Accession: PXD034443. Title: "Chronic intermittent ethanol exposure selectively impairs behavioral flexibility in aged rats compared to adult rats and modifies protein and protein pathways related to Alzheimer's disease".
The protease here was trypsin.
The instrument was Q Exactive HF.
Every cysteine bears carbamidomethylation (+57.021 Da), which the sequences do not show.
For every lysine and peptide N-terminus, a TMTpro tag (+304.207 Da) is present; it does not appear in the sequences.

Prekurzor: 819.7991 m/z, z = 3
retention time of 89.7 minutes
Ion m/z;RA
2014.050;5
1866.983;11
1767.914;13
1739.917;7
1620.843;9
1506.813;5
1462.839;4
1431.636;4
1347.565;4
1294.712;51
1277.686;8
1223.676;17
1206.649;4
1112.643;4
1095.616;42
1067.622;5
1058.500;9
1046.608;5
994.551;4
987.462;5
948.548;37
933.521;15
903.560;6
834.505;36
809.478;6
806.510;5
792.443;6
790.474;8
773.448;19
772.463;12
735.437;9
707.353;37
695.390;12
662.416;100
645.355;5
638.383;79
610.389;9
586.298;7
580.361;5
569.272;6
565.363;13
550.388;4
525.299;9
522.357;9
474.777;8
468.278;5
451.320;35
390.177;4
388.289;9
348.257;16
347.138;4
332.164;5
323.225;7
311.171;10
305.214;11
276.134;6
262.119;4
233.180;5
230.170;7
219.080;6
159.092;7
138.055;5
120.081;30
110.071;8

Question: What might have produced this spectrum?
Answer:
* YGLPVNFQAM[Oxidation]LLQPNK - high, 99%

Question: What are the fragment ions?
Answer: 120.081 [imm F], 219.080 [int. AM[Oxidation]], 262.119 [int. NF], 276.134 [int. FQ], 305.214 [whole tag], 311.171 [int. PVN], 332.164 [int. AM[Oxidation]L], 347.138 [int. QAM[Oxidation]], 390.177 [int. NFQ], 451.320 [y(1)], 468.278 [b(1)], 525.299 [b(2)], 565.363 [y(2)], 586.298 [int. PVNFQ], 610.389 [a(3)], 638.383 [b(3)], 662.416 [y(3)], 735.437 [b(4)], 772.463 [y(4)-H2O], 773.448 [y(4)-NH3], 790.474 [y(4)], 806.510 [a(5)], 834.505 [b(5)], 903.560 [y(5)], 948.548 [b(6)], 1067.622 [a(7)], 1095.616 [b(7)], 1206.649 [b(8)-NH3], 1223.676 [b(8)], 1277.686 [b(9)-NH3], 1294.712 [b(9)]

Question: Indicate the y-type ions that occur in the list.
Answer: y1, y2, y3, y4 and y5.

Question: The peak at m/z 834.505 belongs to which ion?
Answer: Ion b(5) is the peak at m/z 834.505: the first 5 residues (YGLPV), charge 1+.

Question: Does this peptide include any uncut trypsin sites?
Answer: Zero.